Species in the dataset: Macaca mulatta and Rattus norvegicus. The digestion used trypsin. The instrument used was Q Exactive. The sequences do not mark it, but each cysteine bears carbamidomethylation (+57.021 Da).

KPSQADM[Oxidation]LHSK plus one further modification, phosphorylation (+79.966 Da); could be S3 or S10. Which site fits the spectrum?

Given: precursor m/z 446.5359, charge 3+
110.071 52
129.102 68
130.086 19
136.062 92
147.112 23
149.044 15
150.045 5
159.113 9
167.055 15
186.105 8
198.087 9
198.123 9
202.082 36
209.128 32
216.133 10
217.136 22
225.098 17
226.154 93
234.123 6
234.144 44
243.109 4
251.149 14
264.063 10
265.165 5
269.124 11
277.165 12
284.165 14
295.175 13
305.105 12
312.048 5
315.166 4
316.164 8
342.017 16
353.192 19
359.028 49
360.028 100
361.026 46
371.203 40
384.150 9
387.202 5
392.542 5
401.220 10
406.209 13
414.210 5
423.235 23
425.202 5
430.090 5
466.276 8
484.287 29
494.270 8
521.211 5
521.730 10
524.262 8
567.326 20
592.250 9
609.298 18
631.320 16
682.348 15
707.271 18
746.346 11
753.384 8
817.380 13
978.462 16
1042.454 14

Putting the modification on S3 matches y2 at 234.144, y3 at 371.203 and y4 at 484.287; putting it on S10 does not. Modification site S3, peptide KPS[Phospho]QADM[Oxidation]LHSK.

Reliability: 99%
Annotated peaks:
- 147.112: y1
- 234.144: y2
- 371.203: y3
- 186.105: y3++
- 484.287: y4
- 631.320: y5
- 316.164: y5++
- 746.346: y6
- 817.380: y7
- 226.154: b2
- 521.211: b4
- 592.250: b5
- 707.271: b6
- 129.102: y1-H2O
- 130.086: y1-NH3
- 216.133: y2-H2O
- 353.192: y3-H2O
- 466.276: y4-H2O
- 567.326: y5-CH4SO
- 284.165: y5-CH4SO++
- 682.348: y6-CH4SO
- 753.384: y7-CH4SO
- 209.128: b2-NH3
- 295.175: b3-H3PO4
- 423.235: b4-H3PO4
- 494.270: b5-H3PO4
- 609.298: b6-H3PO4
- 425.202: p-CH4SO+++
- 225.098: int. HS
- 251.149: int. LH
- 110.071: immonium H